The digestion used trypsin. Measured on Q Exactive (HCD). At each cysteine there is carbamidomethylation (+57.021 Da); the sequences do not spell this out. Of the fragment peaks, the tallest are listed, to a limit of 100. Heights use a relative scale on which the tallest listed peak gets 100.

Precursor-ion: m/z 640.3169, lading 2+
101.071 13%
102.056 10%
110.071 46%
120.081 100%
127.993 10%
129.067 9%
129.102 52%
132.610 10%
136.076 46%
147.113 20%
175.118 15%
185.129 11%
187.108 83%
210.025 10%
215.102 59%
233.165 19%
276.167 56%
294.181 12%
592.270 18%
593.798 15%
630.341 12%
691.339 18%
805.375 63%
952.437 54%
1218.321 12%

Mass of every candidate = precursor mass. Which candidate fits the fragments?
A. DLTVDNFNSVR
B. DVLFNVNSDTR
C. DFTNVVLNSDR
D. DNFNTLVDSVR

B (DVLFNVNSDTR). Compare the matched b and y ions: 2 for A, 7 for B, 1 for C and 1 for D.

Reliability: high, 99%
Annotated peaks:
* 175.118 = y1+
* 276.167 = y2+
* 592.270 = y5+
* 691.339 = y6+
* 805.375 = y7+
* 952.437 = y8+
* 215.102 = b2+
* 187.108 = a2+
* 120.081 = imm. F